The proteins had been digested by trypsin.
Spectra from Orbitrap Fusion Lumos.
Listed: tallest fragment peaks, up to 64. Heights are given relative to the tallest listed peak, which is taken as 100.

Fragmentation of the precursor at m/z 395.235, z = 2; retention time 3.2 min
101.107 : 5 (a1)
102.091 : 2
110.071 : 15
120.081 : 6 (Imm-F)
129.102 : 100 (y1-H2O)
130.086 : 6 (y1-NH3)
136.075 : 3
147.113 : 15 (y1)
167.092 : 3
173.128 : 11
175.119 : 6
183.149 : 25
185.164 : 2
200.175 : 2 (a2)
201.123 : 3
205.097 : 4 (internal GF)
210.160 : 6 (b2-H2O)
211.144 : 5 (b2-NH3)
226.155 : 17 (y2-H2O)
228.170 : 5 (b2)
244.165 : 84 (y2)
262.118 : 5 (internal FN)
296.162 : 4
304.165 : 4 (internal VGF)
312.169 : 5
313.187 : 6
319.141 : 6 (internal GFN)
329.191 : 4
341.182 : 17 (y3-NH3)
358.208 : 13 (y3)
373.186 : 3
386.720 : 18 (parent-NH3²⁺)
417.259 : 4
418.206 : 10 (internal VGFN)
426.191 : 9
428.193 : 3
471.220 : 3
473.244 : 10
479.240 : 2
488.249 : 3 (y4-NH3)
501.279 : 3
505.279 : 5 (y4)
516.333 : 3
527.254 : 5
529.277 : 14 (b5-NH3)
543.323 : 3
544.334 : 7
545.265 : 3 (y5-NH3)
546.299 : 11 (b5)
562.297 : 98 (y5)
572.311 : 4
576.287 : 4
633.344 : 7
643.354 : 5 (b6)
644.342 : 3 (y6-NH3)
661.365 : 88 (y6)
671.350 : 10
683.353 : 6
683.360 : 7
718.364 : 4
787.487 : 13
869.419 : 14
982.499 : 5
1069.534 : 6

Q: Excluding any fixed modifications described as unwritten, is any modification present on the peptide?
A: The answer is no.

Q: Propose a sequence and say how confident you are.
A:
  KVGFNPK (0.99)

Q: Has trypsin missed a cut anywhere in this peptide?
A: Missed after K1; count 1.